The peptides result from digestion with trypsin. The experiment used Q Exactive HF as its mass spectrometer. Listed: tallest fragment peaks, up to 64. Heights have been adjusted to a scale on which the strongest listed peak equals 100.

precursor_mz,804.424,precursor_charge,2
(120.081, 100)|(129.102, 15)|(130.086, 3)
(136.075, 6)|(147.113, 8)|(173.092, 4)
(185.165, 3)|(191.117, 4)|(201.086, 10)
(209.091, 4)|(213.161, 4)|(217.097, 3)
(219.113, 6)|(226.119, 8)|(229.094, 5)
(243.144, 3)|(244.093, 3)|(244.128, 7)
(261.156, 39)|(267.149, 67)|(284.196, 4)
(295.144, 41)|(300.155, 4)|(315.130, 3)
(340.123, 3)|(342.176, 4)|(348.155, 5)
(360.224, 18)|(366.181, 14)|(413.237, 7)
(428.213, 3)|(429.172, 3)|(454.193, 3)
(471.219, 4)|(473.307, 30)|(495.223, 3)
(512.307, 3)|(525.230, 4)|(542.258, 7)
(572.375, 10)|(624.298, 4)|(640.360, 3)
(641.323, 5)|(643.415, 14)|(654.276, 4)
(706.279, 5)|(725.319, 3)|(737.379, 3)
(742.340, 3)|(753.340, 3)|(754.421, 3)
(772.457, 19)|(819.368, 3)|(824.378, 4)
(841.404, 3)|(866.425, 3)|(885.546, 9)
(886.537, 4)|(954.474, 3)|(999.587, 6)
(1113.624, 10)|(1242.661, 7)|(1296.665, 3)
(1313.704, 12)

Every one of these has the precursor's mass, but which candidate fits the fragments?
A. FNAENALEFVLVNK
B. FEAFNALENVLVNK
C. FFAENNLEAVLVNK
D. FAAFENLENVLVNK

It is C, FFAENNLEAVLVNK. b and y ions matched: 5 for A, 9 for B, 15 for C and 6 for D.

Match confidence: 0.99
Peaks accounted for:
| m/z | ion |
|---|---|
| 147.11 | y1+ |
| 261.16 | y2+ |
| 360.22 | y3+ |
| 473.31 | y4+ |
| 572.38 | y5+ |
| 643.42 | y6+ |
| 772.46 | y7+ |
| 885.55 | y8+ |
| 999.59 | y9+ |
| 1113.62 | y10+ |
| 1242.66 | y11+ |
| 1313.70 | y12+ |
| 295.14 | b2+ |
| 366.18 | b3+ |
| 495.22 | b4+ |
| 129.10 | y1-H2O+ |
| 130.09 | y1-NH3+ |
| 243.14 | y2-H2O+ |
| 244.13 | y2-NH3+ |
| 706.28 | b6-NH3+ |
| 819.37 | b7-NH3+ |
| 267.15 | a2+ |
| 173.09 | int. AE-CO |
| 185.17 | int. VL-CO |
| 191.12 | int. FA-CO |
| 201.09 | int. AE |
| 213.16 | int. VL |
| 219.11 | int. FA |
| 229.09 | int. NN |
| 244.09 | int. EN |
| 284.20 | int. AVL |
| 300.16 | int. EAV |
| 315.13 | int. AEN |
| 342.18 | int. NNL |
| 348.16 | int. FAE |
| 413.24 | int. LEAV |
| 428.21 | int. NLEA |
| 429.17 | int. AENN |
| 471.22 | int. ENNL |
| 120.08 | imm F |